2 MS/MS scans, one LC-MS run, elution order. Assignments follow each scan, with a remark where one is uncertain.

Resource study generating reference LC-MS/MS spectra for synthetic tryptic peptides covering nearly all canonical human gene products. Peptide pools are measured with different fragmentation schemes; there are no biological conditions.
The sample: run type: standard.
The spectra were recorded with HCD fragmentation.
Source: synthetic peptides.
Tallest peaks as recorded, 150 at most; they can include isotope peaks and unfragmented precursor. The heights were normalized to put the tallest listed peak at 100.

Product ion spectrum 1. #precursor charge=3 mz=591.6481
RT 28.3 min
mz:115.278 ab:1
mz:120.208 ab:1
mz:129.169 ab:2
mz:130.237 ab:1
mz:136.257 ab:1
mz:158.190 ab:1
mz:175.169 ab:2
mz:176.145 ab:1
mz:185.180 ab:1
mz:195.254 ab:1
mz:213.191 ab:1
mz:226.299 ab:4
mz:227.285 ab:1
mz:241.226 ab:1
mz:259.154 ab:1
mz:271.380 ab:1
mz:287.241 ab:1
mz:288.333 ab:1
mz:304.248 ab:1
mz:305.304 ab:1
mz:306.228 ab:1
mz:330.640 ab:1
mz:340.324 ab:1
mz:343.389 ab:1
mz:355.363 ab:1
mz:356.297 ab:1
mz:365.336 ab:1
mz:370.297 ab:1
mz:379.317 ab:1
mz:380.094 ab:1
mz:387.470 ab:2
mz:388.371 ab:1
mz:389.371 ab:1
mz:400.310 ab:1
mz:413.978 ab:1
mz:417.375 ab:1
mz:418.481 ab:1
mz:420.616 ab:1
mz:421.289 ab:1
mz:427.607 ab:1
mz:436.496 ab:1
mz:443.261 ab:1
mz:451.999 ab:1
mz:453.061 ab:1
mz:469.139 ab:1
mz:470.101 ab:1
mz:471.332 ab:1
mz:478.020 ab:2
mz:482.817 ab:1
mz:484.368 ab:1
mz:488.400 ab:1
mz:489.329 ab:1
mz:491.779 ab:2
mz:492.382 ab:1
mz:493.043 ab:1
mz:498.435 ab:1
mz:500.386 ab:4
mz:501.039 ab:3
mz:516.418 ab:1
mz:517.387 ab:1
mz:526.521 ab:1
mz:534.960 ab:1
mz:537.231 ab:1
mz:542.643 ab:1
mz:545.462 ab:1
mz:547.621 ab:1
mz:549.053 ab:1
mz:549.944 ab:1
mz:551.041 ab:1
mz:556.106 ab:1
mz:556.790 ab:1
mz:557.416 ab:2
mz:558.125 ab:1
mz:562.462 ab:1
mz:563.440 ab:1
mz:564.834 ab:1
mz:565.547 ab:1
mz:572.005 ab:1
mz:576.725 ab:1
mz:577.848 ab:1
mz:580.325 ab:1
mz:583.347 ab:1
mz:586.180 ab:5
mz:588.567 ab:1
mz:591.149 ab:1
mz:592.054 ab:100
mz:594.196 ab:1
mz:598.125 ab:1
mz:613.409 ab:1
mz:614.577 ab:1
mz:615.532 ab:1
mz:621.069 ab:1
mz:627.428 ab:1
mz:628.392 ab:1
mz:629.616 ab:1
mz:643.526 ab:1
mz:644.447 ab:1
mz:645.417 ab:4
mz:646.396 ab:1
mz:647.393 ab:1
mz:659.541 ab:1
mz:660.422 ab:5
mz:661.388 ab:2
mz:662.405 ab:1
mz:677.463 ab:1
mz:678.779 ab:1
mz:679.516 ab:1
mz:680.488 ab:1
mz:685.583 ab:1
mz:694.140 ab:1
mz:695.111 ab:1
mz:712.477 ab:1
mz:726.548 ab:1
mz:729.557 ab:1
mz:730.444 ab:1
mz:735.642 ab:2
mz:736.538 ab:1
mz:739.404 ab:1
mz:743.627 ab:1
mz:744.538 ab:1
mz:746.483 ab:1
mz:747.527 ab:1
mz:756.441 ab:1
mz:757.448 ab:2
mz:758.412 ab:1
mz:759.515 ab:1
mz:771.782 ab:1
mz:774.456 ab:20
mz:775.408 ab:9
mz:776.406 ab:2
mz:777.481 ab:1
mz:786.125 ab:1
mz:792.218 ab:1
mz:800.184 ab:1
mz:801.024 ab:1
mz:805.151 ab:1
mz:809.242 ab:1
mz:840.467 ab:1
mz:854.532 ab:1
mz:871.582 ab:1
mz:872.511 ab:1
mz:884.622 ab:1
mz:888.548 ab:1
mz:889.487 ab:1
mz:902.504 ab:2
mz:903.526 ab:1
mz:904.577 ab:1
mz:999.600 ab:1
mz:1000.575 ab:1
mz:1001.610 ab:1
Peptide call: FRLAGDNPKEEEVLR (confidence 60%); other (confidence 40%)
Ion assignments: 902.504 y7

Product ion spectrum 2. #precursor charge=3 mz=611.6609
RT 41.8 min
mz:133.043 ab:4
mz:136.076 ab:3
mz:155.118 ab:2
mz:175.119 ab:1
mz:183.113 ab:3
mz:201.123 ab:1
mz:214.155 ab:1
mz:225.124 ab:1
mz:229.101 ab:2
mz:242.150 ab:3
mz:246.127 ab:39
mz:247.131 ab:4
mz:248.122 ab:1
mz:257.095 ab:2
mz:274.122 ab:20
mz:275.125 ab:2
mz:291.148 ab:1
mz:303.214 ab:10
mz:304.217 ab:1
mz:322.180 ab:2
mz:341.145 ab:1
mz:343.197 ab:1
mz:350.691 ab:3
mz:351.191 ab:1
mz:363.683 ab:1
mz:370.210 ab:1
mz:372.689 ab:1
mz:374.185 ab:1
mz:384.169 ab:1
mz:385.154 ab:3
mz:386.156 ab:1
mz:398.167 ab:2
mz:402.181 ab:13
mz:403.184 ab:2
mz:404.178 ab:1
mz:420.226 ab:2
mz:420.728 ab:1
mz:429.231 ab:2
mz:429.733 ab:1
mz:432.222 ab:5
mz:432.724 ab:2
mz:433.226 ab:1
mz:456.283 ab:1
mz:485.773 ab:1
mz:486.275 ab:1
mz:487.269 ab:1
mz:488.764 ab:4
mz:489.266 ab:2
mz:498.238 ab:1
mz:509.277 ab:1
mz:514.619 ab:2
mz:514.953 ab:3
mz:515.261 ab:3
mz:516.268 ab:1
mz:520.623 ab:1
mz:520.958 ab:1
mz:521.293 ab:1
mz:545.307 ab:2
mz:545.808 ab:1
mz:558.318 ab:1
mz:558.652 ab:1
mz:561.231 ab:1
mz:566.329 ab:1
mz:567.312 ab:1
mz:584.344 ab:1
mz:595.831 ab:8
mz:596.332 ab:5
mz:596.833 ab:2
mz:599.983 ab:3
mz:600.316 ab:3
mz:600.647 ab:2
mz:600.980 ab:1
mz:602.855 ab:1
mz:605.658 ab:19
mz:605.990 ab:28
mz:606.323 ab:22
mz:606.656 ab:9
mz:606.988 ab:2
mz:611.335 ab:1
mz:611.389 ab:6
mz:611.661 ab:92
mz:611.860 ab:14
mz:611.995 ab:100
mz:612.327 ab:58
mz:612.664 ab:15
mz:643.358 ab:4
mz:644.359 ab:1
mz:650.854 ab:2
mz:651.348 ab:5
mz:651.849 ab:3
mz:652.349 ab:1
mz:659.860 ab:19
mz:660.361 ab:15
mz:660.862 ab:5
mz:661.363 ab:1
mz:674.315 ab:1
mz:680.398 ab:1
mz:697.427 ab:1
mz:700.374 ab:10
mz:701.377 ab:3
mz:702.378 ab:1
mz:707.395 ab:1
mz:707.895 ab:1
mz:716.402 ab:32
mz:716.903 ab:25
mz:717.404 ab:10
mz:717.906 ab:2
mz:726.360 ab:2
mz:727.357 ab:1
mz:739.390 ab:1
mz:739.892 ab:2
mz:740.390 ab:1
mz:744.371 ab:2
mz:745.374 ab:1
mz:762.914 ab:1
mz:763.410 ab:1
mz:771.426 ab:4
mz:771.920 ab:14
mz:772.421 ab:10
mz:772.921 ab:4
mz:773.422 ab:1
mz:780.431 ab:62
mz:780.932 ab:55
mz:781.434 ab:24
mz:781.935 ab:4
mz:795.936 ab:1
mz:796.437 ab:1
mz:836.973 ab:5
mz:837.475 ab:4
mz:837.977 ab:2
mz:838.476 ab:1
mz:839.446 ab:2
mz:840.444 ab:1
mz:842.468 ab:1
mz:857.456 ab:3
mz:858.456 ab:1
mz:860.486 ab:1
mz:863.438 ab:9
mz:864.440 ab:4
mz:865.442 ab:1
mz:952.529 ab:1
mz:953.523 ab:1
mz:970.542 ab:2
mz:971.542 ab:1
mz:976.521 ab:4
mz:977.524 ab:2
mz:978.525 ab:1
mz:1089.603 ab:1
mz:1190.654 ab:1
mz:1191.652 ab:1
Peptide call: C(cam)LQIQTLLYGPQDKR (confidence 99%)
Mods: carbamidomethylation on C1
Formula: C80H133N23O24S
Matched intensity: 93%
Ion assignments: 175.119 y1, 303.214 y2, 643.358 y5, 322.180 y5^2+, 700.374 y6, 350.691 y6^2+, 863.438 y7, 432.222 y7^2+, 976.521 y8, 488.764 y8^2+, 1089.603 y9, 545.307 y9^2+, 1190.654 y10, 595.831 y10^2+, 659.860 y11^2+, 716.402 y12^2+, 780.431 y13^2+, 520.623 y13^3+, 836.973 y14^2+, 558.318 y14^3+, 274.122 b2, 402.181 b3, 515.261 b4, 744.371 b6, 857.456 b7, 970.542 b8, 650.854 y11-18^2+, 651.348 y11-17^2+, 707.395 y12-18^2+, 771.426 y13-18^2+, 771.920 y13-17^2+, 384.169 b3-18, 385.154 b3-17, 498.238 b4-17, 726.360 b6-18, 839.446 b7-18, 952.529 b8-18, 133.043 a1, 246.127 a2, 374.185 a3, 487.269 a4, 605.658 prec-18^3+, 605.990 prec-17^3+, 611.661 prec^3+, 214.155 internal LQ-28, 242.150 internal LQ, 341.145 internal PQD, 343.197 internal IQT, 370.210 internal QIQ, 398.167 internal GPQD, 456.283 internal IQTL, 136.076 immonium Y, 247.131 a2 isotope, 275.125 b2 isotope, 304.217 y2 isotope, 351.191 y6^2+ isotope, 386.156 b3-17 isotope, 403.184 b3 isotope, 432.724 y7^2+ isotope, 433.226 y7^2+ 2nd isotope, 489.266 y8^2+ isotope, 516.268 b4 isotope, 520.958 y13^3+ isotope, 521.293 y13^3+ 2nd isotope, 545.808 y9^2+ isotope, 558.652 y14^3+ isotope, 596.332 y10^2+ isotope, 596.833 y10^2+ 2nd isotope, 606.323 prec-17^3+ isotope, 606.656 prec-17^3+ 2nd isotope, 606.988 prec-17^3+ 3rd isotope, 611.995 prec^3+ isotope, 612.327 prec^3+ 2nd isotope, 612.664 prec^3+ 3rd isotope, 644.359 y5 isotope, 651.849 y11-17^2+ isotope, 652.349 y11-17^2+ 2nd isotope, 660.361 y11^2+ isotope, 660.862 y11^2+ 2nd isotope, 661.363 y11^2+ 3rd isotope, 701.377 y6 isotope, 702.378 y6 2nd isotope, 707.895 y12-18^2+ isotope, 716.903 y12^2+ isotope, 717.404 y12^2+ 2nd isotope, 717.906 y12^2+ 3rd isotope, 745.374 b6 isotope, 772.421 y13-17^2+ isotope, 772.921 y13-17^2+ 2nd isotope, 773.422 y13-17^2+ 3rd isotope, 780.932 y13^2+ isotope, 781.434 y13^2+ 2nd isotope, 781.935 y13^2+ 3rd isotope, 837.475 y14^2+ isotope, 837.977 y14^2+ 2nd isotope, 838.476 y14^2+ 3rd isotope, 840.444 b7-18 isotope, 858.456 b7 isotope, 864.440 y7 isotope, 865.442 y7 2nd isotope, 971.542 b8 isotope, 977.524 y8 isotope, 978.525 y8 2nd isotope, 1191.652 y10 isotope